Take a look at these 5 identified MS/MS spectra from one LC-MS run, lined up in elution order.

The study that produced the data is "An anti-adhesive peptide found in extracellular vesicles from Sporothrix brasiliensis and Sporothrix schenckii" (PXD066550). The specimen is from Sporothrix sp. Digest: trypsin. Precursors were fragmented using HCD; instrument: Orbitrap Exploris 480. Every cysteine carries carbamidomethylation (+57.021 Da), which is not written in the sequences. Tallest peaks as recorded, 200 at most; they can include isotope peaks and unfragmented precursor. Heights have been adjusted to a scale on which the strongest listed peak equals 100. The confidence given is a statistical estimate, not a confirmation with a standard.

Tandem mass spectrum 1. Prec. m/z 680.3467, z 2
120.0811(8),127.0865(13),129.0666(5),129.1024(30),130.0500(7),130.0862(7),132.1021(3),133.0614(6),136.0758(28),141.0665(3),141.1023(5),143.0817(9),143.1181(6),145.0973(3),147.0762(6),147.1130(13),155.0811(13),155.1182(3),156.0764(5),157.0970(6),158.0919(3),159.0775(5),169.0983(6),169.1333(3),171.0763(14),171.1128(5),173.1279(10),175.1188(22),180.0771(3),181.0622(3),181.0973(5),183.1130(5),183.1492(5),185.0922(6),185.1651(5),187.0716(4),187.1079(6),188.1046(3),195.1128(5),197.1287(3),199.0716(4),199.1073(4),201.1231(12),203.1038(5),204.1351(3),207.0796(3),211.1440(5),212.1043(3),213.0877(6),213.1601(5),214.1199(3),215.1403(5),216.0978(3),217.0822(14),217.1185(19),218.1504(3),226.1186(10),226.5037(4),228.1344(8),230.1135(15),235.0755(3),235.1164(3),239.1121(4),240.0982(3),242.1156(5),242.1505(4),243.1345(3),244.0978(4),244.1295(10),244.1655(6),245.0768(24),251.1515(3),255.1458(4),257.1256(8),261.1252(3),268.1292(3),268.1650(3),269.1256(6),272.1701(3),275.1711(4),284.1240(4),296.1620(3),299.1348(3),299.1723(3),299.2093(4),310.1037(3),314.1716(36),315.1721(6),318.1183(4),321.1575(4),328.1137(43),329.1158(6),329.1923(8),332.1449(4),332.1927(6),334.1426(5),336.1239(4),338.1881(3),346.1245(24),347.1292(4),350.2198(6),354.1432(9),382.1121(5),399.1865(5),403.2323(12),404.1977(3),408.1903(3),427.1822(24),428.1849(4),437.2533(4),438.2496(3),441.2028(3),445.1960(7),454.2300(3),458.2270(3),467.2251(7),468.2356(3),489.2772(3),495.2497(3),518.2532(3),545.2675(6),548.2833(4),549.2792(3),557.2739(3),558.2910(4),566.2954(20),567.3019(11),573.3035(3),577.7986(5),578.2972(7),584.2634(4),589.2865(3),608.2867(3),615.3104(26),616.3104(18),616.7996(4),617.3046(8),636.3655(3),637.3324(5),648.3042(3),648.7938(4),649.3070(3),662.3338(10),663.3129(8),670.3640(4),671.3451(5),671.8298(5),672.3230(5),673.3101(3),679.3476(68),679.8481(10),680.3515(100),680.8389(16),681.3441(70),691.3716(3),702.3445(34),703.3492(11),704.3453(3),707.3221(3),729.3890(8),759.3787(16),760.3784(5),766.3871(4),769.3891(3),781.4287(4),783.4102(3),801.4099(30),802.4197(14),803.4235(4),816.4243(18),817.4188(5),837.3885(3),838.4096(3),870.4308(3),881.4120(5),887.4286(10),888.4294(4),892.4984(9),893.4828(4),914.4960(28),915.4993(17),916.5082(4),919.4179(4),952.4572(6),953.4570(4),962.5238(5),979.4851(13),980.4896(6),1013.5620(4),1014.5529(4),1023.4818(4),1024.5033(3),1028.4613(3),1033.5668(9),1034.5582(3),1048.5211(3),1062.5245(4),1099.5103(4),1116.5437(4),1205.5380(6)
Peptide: DETVIVSPDAGGAK picked at isotope +1, probability 99%
Modified residues: none; Chemical formula: C57H95N15O23; Explained intensity: 34%; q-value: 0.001
Ions assigned: 129.10 -> y1-H2O | 130.09 -> y1-NH3 | 147.11 -> y1 | 201.12 -> y2-NH3 | 217.08 -> a2 | 218.15 -> y2 | 245.08 -> b2 | 257.13 -> int. AGGA | 275.17 -> y3 | 284.12 -> int. PDA | 328.11 -> b3-H2O | 329.12 -> b3-H2O M+1 | 332.19 -> y4 | 346.12 -> b3 | 347.13 -> b3 M+1 | 399.19 -> int. VSPD | 403.23 -> y5 | 427.18 -> b4-H2O | 428.18 -> b4-H2O M+1 | 445.20 -> b4 | 518.25 -> y6 | 615.31 -> y7 | 616.31 -> y7 M+1 | 679.85 -> prec^2 | 680.35 -> prec^2 M+1 | 702.34 -> y8 | 703.35 -> y8 M+1 | 801.41 -> y9 | 802.42 -> y9 M+1 | 803.42 -> y9 M+2 | 914.50 -> y10 | 915.50 -> y10 M+1 | 916.51 -> y10 M+2 | 1013.56 -> y11

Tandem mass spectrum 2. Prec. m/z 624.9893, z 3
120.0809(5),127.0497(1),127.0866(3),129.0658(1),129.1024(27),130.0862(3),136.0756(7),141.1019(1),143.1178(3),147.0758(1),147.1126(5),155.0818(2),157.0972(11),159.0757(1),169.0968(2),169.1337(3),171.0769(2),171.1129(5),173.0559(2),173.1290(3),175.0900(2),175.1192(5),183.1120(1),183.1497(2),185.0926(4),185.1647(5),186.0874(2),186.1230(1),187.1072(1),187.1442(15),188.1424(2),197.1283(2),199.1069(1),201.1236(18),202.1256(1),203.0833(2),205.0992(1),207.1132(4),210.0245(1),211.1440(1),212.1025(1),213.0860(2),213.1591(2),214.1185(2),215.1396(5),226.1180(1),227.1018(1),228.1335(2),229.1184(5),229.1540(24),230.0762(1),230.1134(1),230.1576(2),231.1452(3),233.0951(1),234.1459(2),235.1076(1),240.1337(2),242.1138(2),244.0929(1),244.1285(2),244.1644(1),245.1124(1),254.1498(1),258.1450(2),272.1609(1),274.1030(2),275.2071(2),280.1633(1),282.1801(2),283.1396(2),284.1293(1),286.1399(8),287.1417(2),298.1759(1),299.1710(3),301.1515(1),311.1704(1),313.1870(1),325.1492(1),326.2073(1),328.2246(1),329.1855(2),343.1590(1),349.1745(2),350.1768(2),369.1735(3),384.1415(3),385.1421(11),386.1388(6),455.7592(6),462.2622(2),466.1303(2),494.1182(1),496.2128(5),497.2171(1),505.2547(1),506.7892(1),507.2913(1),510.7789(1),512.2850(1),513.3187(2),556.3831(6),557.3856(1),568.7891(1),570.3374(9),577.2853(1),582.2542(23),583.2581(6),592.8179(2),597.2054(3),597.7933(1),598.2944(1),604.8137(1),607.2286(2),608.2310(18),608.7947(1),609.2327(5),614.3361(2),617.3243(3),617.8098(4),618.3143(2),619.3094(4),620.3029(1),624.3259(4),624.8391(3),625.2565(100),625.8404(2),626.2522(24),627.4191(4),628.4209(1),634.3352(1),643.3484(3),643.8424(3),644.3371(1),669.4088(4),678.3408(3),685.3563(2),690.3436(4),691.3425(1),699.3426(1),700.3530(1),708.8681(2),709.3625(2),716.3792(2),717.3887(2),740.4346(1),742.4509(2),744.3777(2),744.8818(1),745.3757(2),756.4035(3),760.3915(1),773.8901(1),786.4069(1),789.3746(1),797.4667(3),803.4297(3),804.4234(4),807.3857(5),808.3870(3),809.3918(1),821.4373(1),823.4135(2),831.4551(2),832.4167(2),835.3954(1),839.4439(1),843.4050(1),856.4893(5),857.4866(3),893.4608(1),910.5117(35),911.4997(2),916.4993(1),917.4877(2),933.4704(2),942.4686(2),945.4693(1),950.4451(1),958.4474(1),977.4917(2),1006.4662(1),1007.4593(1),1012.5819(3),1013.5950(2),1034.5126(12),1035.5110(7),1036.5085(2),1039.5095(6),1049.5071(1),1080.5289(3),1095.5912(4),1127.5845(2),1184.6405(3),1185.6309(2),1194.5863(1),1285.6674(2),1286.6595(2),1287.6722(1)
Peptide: GDIVAMTGDGVNDAPALKK picked at isotope +1, probability 90%
Modified residues: none; Chemical formula: C79H134N22O28S; Explained intensity: 13%; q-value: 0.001
Ions assigned: 129.10 -> y1-H2O | 130.09 -> y1-NH3 | 147.11 -> y1 | 173.06 -> b2 | 258.15 -> a3 | 275.21 -> y2 | 286.14 -> b3 | 287.14 -> b3 M+1 | 506.79 -> y10^2 | 507.29 -> y10^2 M+1 | 556.38 -> y5 | 557.39 -> y5 M+1 | 592.82 -> y12^2 | 627.42 -> y6 | 628.42 -> y6 M+1 | 634.34 -> y13-H2O^2 | 643.35 -> y13^2 | 700.35 -> y14-NH3^2 | 708.87 -> y14^2 | 742.45 -> y7 | 744.38 -> y15^2 | 744.88 -> y15^2 M+1 | 856.49 -> y8 | 857.49 -> y8 M+1 | 1012.58 -> y10 | 1184.64 -> y12 | 1285.67 -> y13 | 1286.66 -> y13 M+1 | 1287.67 -> y13 M+2

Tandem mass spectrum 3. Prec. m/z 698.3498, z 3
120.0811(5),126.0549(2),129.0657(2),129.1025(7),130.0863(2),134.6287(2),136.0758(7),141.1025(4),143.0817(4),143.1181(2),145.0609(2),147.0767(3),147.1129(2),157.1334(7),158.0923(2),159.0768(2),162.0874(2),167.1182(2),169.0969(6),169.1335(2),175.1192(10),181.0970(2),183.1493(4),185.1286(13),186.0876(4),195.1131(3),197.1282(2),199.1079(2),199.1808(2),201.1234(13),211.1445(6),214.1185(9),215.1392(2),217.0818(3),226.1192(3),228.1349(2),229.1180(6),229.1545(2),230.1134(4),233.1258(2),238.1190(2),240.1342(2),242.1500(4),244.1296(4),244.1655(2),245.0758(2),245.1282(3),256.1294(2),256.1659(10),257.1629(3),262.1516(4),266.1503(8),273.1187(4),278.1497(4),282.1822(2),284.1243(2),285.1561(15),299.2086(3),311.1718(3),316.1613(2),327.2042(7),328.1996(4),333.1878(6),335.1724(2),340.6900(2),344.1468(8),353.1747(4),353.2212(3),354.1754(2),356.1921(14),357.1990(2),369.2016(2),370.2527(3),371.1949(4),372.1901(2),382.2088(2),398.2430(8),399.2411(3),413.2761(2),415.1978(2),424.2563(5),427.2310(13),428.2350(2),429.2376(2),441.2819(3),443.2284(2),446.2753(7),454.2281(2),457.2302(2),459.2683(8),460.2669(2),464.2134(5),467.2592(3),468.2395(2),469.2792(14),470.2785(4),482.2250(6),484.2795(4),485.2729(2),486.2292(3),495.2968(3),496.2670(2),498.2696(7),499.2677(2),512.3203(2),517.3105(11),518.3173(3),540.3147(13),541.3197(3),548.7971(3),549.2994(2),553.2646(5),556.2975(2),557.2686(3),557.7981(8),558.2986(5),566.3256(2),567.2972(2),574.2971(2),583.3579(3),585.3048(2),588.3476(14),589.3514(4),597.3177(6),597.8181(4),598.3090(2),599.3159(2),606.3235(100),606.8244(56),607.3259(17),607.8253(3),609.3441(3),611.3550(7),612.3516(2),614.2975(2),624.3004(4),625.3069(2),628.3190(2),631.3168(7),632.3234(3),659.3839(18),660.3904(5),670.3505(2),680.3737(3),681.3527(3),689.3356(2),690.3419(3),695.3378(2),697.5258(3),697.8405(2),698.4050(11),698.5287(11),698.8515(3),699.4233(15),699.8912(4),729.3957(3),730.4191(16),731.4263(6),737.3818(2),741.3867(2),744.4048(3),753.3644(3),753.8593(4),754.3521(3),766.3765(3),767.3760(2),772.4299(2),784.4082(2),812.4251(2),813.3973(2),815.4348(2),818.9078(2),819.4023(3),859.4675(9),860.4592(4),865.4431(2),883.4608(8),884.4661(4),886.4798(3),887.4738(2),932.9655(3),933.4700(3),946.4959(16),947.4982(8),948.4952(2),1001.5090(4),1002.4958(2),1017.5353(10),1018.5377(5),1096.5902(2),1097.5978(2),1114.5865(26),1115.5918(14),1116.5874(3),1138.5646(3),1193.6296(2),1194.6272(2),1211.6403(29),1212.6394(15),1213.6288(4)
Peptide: VEDIIQQEHDAALGN(deam)GGLGR, probability 90%
Modified residues: deamidation on N15; Chemical formula: C87H141N27O33; Explained intensity: 11%; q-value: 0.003; Protein: Alpha-1,4 glucan phosphorylase (GPH1_1, A0ABP0B8B1); Position in protein: 169-188
Ions assigned: 158.09 -> y1-NH3 | 175.12 -> y1 | 201.12 -> a2 | 229.12 -> b2 | 316.16 -> y7^2 | 328.20 -> y3-NH3 | 344.15 -> b3 | 429.24 -> a4 | 457.23 -> b4 | 459.27 -> y5 | 557.27 -> y6-NH3 | 574.30 -> y6 | 614.30 -> y7-NH3 | 631.32 -> y7 | 632.32 -> y7 M+1 | 680.37 -> b6-H2O | 681.35 -> b6-NH3 | 689.34 -> y14-H2O^2 | 744.40 -> y8 | 753.36 -> y15-H2O^2 | 753.86 -> y15-NH3^2 | 815.43 -> y9 | 818.91 -> y16^2 | 819.40 -> y16^2 M+1 | 886.48 -> y10 | 932.97 -> y18^2 | 933.47 -> y18^2 M+1 | 1001.51 -> y11 | 1138.56 -> y12

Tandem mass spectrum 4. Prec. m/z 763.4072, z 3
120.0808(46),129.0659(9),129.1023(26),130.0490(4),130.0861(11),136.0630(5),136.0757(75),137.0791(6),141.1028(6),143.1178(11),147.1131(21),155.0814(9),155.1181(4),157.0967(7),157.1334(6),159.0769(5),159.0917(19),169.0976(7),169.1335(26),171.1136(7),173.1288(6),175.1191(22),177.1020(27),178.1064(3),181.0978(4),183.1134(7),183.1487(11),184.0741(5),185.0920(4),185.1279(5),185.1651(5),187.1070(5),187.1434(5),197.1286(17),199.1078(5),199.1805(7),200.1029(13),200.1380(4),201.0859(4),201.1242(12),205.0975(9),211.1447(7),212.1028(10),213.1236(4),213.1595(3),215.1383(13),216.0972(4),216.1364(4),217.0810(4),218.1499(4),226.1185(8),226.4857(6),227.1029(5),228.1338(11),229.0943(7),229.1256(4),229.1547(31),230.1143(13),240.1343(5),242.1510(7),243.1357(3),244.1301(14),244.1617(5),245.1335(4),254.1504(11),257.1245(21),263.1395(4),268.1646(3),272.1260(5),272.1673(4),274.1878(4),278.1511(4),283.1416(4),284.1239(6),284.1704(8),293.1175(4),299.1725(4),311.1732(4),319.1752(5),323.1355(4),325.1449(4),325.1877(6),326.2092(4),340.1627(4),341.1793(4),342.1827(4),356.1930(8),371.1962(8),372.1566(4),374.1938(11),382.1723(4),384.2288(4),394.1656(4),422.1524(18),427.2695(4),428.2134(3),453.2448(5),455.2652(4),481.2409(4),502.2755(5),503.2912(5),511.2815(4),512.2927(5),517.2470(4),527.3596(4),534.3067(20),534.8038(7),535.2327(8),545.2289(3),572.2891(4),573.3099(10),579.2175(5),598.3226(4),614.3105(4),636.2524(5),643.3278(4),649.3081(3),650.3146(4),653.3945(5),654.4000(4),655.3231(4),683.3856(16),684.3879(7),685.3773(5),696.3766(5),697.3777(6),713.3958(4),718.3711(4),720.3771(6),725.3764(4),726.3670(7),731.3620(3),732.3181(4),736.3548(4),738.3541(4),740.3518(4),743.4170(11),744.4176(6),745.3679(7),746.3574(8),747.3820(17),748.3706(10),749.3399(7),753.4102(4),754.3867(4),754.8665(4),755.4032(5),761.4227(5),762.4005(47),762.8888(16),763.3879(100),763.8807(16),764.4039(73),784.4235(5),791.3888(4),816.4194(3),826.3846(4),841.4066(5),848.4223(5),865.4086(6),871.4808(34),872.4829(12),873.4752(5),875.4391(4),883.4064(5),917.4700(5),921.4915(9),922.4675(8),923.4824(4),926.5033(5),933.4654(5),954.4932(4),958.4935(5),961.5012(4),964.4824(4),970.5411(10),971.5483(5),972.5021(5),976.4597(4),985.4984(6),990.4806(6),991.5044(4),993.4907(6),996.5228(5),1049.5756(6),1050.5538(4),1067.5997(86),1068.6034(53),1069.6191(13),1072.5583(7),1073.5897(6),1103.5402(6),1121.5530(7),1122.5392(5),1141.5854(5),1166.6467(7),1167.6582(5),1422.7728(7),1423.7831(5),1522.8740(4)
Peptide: GFYGGNGIVGAQVPVGAGLAFAHK picked at isotope +1, probability 98%
Modified residues: none; Chemical formula: C106H159N29O28; Explained intensity: 43%; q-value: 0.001
Ions assigned: 120.08 -> immonium F | 129.07 -> int. GA | 129.10 -> y1-H2O | 130.09 -> y1-NH3 | 136.08 -> immonium Y | 137.08 -> immonium Y M+1 | 143.12 -> int. GI-CO | 147.11 -> y1 | 157.10 -> int. VG | 157.13 -> int. LA-CO | 169.13 -> int. VP-CO | 171.11 -> int. GI | 177.10 -> a2 | 178.11 -> a2 M+1 | 185.13 -> int. LA | 185.17 -> int. IV-CO | 197.13 -> int. VP | 200.10 -> int. AQ | 200.14 -> int. QV-CO | 205.10 -> b2 | 213.16 -> int. IV | 228.13 -> int. QV | 229.09 -> int. GGN | 242.15 -> int. AGL | 254.15 -> int. PVG | 257.12 -> int. GAQ | 284.17 -> y2 | 299.17 -> int. AQV | 325.19 -> int. QVP | 340.16 -> a3 | 356.19 -> int. VGAQ | 502.28 -> y4 | 534.31 -> y11^2 | 534.80 -> y11^2 M+1 | 573.31 -> y5 | 579.22 -> b6-NH3 | 636.25 -> b7-NH3 | 683.39 -> y14^2 | 743.42 -> y7 | 744.42 -> y7 M+1 | 749.34 -> b8-NH3 | 761.42 -> y16^2 | 865.41 -> b9 | 871.48 -> y9 | 872.48 -> y9 M+1 | 923.48 -> y20-NH3^2 | 970.54 -> y10 | 971.55 -> y10 M+1 | 976.46 -> b11-NH3 | 993.49 -> b11 | 1050.55 -> y11-NH3 | 1067.60 -> y11 | 1068.60 -> y11 M+1 | 1103.54 -> b12-H2O | 1121.55 -> b12 | 1166.65 -> y12 | 1167.66 -> y12 M+1 | 1422.77 -> y15 | 1423.78 -> y15 M+1

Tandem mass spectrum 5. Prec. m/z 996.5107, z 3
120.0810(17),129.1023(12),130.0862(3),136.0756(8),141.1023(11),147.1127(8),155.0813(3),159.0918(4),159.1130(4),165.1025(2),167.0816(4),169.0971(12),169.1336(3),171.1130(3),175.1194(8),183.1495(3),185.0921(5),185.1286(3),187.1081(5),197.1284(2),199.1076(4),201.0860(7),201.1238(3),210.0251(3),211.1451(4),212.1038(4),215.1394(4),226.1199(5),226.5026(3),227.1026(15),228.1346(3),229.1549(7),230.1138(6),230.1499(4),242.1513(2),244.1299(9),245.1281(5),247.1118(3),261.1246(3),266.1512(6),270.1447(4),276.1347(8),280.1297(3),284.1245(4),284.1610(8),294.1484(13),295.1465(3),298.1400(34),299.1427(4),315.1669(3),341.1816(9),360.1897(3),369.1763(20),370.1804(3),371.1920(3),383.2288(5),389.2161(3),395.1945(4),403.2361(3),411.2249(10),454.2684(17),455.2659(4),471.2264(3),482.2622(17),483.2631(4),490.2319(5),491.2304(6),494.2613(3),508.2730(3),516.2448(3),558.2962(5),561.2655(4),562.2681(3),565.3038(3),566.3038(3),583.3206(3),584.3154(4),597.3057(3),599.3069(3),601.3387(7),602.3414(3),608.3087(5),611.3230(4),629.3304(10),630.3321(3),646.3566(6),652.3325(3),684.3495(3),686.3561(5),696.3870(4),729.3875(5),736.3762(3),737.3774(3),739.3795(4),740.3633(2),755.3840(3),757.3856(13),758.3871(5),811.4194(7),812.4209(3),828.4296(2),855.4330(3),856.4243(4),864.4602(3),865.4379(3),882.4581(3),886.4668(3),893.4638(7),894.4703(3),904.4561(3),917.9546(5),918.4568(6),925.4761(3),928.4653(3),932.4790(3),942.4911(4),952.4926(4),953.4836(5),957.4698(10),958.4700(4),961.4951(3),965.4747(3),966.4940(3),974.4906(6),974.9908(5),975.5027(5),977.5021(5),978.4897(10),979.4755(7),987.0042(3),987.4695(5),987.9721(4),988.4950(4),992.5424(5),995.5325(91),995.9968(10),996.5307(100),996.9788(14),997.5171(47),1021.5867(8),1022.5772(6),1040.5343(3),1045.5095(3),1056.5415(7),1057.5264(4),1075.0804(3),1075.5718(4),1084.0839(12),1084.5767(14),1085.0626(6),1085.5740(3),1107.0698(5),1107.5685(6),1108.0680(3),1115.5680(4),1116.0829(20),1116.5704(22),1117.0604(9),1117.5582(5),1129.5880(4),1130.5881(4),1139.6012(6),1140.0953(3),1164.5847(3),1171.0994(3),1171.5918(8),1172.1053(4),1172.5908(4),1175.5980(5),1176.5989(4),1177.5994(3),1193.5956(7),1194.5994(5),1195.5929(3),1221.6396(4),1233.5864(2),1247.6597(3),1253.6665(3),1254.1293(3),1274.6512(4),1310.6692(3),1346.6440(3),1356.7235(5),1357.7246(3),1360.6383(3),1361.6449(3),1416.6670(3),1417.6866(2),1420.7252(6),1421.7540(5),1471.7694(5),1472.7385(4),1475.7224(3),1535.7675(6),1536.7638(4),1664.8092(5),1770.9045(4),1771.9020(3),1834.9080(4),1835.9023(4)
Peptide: APEALFQPSVLGLEN(deam)GGIHVTTFNSIM(ox)K, probability 98%
Modified residues: deamidation on N15 and oxidation on M27; Chemical formula: C134H211N33O42S; Explained intensity: 38%; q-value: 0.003
Ions assigned: 120.08 -> immonium F | 129.10 -> y1-H2O | 130.09 -> y1-NH3 | 141.10 -> a2 | 147.11 -> y1 | 169.10 -> b2 | 228.13 -> int. GGI | 230.15 -> y2-CH4SO | 266.15 -> int. PSV-H2O | 270.14 -> a3 | 280.13 -> b3-H2O | 284.16 -> int. PSV | 294.15 -> y2 | 298.14 -> b3 | 299.14 -> b3 M+1 | 315.17 -> int. NSI | 341.18 -> a4 | 369.18 -> b4 | 370.18 -> b4 M+1 | 389.22 -> int. LFQ | 411.22 -> int. PEAL | 454.27 -> a5 | 482.26 -> b5 | 483.26 -> b5 M+1 | 494.26 -> y4 | 558.30 -> int. PEALF | 565.30 -> y10-CH4SO^2 | 597.31 -> y10^2 | 601.34 -> a6 | 602.34 -> a6 M+1 | 608.31 -> y5 | 611.32 -> b6-H2O | 629.33 -> b6 | 630.33 -> b6 M+1 | 686.36 -> int. PEALFQ | 739.38 -> b7-H2O | 740.36 -> b7-NH3 | 755.38 -> y6 | 757.39 -> b7 | 758.39 -> b7 M+1 | 856.42 -> y7 | 917.95 -> y17^2 | 918.46 -> y17^2 M+1 | 942.49 -> y18-CH4SO^2 | 957.47 -> y8 | 958.47 -> y8 M+1 | 966.49 -> b19^2 | 974.49 -> y18^2 | 974.99 -> y18^2 M+1 | 992.54 -> y9-CH4SO | 1040.53 -> b10 | 1056.54 -> y9 | 1107.07 -> y21-H2O^2 | 1107.57 -> y21-H2O^2 M+1 | 1108.07 -> y21-H2O^2 M+2 | 1116.08 -> y21^2 | 1171.10 -> y22-H2O^2 | 1171.59 -> y22-NH3^2 | 1175.60 -> y10-H2O | 1176.60 -> y10-H2O M+1 | 1177.60 -> y10-H2O M+2 | 1193.60 -> y10 | 1194.60 -> y10 M+1 | 1195.59 -> y10 M+2 | 1356.72 -> y13-CH4SO | 1357.72 -> y13-CH4SO M+1 | 1420.73 -> y13 | 1535.77 -> y14 | 1536.76 -> y14 M+1 | 1664.81 -> y15 | 1770.90 -> y17-CH4SO | 1771.90 -> y17-CH4SO M+1 | 1834.91 -> y17 | 1835.90 -> y17 M+1